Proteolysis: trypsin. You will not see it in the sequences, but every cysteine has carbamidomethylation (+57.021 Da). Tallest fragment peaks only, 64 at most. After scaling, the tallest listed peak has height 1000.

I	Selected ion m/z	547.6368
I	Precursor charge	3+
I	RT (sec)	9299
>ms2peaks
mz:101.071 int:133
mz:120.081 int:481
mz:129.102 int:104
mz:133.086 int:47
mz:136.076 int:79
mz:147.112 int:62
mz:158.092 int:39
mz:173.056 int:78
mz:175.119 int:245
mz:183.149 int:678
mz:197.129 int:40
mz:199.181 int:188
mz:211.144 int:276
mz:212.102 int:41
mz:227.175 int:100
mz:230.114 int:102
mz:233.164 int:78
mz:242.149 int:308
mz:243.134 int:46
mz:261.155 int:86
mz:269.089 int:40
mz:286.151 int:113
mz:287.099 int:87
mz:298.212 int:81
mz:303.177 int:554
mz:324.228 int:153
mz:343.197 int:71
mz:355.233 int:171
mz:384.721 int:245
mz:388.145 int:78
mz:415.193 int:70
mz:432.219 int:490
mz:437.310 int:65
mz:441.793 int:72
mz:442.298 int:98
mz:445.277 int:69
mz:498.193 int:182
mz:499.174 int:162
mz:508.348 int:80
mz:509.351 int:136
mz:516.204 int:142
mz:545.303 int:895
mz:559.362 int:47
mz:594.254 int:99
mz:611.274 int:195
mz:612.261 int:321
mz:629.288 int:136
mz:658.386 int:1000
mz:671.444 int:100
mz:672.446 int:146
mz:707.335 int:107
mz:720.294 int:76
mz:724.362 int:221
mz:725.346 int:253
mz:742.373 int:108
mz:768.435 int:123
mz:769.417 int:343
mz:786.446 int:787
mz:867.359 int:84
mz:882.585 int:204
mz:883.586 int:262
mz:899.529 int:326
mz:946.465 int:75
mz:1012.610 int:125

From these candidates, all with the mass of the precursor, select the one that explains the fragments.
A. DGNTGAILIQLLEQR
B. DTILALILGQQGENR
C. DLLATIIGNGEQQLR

A, i.e. DGNTGAILIQLLEQR. Matched ions (b and y): 14 for A, 1 for B and 1 for C.

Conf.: very high, 99%
Marked peaks: 175.12 -> y1; 303.18 -> y2; 432.22 -> y3; 545.30 -> y4; 658.39 -> y5; 786.45 -> y6; 899.53 -> y7; 1012.61 -> y8; 173.06 -> b2; 287.10 -> b3; 388.15 -> b4; 516.20 -> b6; 629.29 -> b7; 742.37 -> b8; 158.09 -> y1-NH3; 286.15 -> y2-NH3; 415.19 -> y3-NH3; 768.44 -> y6-H2O; 769.42 -> y6-NH3; 384.72 -> y6-H2O++; 269.09 -> b3-H2O; 498.19 -> b6-H2O; 499.17 -> b6-NH3; 611.27 -> b7-H2O; 612.26 -> b7-NH3; 724.36 -> b8-H2O; 725.35 -> b8-NH3; 199.18 -> int IL-CO; 212.10 -> int TGA-H2O; 227.18 -> int IL; 230.11 -> int TGA; 242.15 -> int IQ; 243.13 -> int LE; 298.21 -> int AIL; 343.20 -> int TGAI; 355.23 -> int LIQ; 101.07 -> imm. Q